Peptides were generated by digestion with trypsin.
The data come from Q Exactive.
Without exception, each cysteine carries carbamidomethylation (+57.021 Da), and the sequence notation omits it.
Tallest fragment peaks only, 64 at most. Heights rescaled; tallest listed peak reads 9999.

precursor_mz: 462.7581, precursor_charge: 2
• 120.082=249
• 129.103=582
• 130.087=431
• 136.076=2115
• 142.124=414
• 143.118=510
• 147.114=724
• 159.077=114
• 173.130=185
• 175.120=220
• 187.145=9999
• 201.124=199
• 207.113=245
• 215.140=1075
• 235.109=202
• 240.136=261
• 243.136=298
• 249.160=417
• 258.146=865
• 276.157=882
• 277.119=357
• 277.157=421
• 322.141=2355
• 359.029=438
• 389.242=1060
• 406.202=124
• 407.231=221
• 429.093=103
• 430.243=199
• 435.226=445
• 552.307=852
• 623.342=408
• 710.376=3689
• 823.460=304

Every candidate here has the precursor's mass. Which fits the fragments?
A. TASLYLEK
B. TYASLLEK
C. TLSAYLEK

Choice C, TLSAYLEK. Series b and y, matched ions: 5 for A, 4 for B and 8 for C.

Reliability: near certain
Peak assignments:
  129.103 y1-18
  130.087 y1-17
  136.076 immonium Y
  147.114 y1
  159.077 internal SA
  173.130 internal LS-28
  187.145 a2
  201.124 internal LS
  207.113 internal AY-28
  215.140 b2
  235.109 internal AY
  243.136 internal LE
  249.160 internal YL-28
  258.146 y2-18
  276.157 y2
  277.157 internal YL
  322.141 internal SAY
  389.242 y3
  406.202 internal YLE
  435.226 internal LSAY
  552.307 y4
  623.342 y5
  710.376 y6
  823.460 y7